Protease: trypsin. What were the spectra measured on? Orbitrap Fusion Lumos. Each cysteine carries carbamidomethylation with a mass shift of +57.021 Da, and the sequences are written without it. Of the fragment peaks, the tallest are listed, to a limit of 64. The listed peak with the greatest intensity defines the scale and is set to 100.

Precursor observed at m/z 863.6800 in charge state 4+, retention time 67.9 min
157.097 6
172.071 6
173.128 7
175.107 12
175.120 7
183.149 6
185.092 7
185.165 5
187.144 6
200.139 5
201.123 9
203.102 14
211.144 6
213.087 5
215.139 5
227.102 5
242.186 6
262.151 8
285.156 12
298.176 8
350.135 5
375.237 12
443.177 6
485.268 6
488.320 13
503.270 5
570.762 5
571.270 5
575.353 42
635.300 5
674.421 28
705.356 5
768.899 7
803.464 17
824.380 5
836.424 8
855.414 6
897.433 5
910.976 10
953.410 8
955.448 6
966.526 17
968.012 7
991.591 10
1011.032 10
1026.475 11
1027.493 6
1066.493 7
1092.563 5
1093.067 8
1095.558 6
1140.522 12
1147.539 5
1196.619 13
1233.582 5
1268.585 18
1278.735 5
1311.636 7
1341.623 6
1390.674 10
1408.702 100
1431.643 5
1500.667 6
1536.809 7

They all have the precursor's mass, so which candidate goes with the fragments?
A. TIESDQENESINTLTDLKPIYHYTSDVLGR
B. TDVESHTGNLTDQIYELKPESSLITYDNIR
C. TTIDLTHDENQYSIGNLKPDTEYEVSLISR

Choice C, TTIDLTHDENQYSIGNLKPDTEYEVSLISR.

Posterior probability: 99%
Labelled peaks:
- y12, 1408.702
- y5, 575.353
- y6, 674.421
- b11, 1268.585
- y7, 803.464
- y8, 966.526
- b2, 203.102
- y10, 1196.619
- y4, 488.320
- internal IGN, 285.156
- b10, 1140.522
- y3, 375.237
- a2, 175.107
- b9, 1026.475
- y12-H2O, 1390.674
- y18++, 1011.032
- y16++, 910.976
- internal SI, 201.123
- b3-H2O, 298.176
- y2, 262.151
- y19++ 13C, 1093.067
- internal SI-CO, 173.128
- y13, 1536.809
- y13++, 768.899
- y11, 1311.636
- y1, 175.120
- b2-H2O, 185.092
- internal PDTE, 443.177
- internal LK, 242.186
- b13-H2O, 1500.667
- y9, 1095.558
- internal GN, 172.071
- internal TI-CO, 187.144
- b8, 897.433
- internal PD, 213.087
- y19++, 1092.563
- b12, 1431.643
- b10++, 570.762
- internal TI, 215.139